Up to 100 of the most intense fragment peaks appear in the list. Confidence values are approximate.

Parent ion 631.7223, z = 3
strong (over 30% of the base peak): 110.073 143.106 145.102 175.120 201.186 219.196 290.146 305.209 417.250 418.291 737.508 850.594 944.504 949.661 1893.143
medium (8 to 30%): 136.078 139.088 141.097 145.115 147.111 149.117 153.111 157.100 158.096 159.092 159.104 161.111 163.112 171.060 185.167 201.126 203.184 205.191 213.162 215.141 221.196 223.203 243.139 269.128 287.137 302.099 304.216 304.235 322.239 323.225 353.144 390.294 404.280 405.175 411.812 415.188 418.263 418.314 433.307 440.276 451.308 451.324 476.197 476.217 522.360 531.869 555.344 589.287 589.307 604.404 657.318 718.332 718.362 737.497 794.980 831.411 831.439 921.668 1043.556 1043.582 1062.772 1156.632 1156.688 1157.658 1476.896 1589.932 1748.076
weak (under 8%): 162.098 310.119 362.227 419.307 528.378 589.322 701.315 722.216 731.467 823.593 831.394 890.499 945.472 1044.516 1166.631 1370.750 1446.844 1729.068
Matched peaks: 175.120 y1+, 417.250 y3+, 589.287 y5+, 718.332 y6+, 831.411 y7+, 944.504 y8+, 1043.582 y9+, 1156.632 y10+, 737.508 b1+, 850.594 b2+, 949.661 b3+, 531.869 b4++, 1476.896 b8+, 287.137 y2-NH3+, 701.315 y6-NH3+, 921.668 a3+, 1893.143 precursor+, 302.099 int. EGD, 305.209 cleaved tag
Peptide call: (+304.21)-K(+304.21)LVIIEGDLER
How sure: 0.99
Not ruled out: none in contention
Elemental formula: C71[13C]14H149N21[15N]2O24
Theoretical neutral mass: 1892.1556 Da
Explained intensity: 33%
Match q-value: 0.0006
Source protein: Tropomyosin 3 (TPM3, A0ABI7ZKC7)
Taxon: Felis catus
Observed mass: 1892.145 Da

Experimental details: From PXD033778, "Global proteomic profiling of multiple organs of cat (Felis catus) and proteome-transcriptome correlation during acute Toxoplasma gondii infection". Derived from Felis catus. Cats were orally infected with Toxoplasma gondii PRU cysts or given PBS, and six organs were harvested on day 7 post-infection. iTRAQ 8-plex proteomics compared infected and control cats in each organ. Sample conditions: time: 7 days post-infection. Proteins were proteolysed with trypsin. Measured on TripleTOF 5600.